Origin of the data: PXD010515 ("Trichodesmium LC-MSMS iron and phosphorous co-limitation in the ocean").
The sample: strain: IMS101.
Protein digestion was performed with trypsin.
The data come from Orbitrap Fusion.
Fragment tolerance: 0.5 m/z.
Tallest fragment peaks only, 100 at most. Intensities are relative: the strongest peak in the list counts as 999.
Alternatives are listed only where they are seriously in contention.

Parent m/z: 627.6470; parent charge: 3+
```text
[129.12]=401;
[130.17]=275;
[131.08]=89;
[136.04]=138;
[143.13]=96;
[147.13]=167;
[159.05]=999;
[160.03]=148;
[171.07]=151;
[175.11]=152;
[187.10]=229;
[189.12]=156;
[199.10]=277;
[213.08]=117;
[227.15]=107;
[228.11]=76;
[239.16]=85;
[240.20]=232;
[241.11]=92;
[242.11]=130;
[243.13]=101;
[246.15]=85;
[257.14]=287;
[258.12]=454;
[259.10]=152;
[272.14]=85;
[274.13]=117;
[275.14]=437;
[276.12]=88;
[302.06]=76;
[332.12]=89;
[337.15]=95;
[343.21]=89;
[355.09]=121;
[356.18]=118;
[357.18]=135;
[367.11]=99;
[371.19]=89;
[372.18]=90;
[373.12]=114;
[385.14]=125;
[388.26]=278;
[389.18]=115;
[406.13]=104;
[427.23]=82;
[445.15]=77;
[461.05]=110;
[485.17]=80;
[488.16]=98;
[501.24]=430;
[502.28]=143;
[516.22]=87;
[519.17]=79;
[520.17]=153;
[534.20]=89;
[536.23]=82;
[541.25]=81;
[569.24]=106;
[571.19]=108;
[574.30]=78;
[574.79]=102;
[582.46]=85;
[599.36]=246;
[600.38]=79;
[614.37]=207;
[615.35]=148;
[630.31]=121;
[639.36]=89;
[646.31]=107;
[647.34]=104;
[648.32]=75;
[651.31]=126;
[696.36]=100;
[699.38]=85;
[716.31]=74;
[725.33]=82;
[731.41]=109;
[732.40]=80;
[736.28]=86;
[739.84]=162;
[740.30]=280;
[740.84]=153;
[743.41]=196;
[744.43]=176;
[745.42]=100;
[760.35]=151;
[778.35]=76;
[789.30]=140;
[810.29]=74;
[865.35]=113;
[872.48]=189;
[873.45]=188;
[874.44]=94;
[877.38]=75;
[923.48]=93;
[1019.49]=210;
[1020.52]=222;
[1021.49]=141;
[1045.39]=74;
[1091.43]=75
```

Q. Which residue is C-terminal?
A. Lysine (K).

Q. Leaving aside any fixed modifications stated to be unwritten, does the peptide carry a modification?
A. Modifications to report: none.

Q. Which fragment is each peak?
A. y1-H2O (129.12), y1 (147.13), Imm-W (159.05), y2-H2O (257.14), y2-NH3 (258.12), y2 (275.14), y3-NH3 (371.19), b3-H2O (385.14), y3 (388.26), y4 (501.24), y4 iso1 (502.28), y9++ (574.30), y5 (614.37), y11++ (696.36), b6-H2O (716.31), y12++ (739.84), y6 (743.41), y7 (872.48), y8 (1019.49)

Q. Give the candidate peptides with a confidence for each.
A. ESWSDEKFEEILIQK (very high)

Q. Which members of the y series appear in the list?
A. y1, y2, y3, y4, y5, y6, y7, y8, y9, y11 and y12.

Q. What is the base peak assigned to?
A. The annotation at m/z 159.05 is Imm-W, which stands for the immonium ion of tryptophan.

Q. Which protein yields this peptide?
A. Sulfatase-modifying factor enzyme-like domain-containing protein (Tery_2415, Q112E2), residues 19 to 33.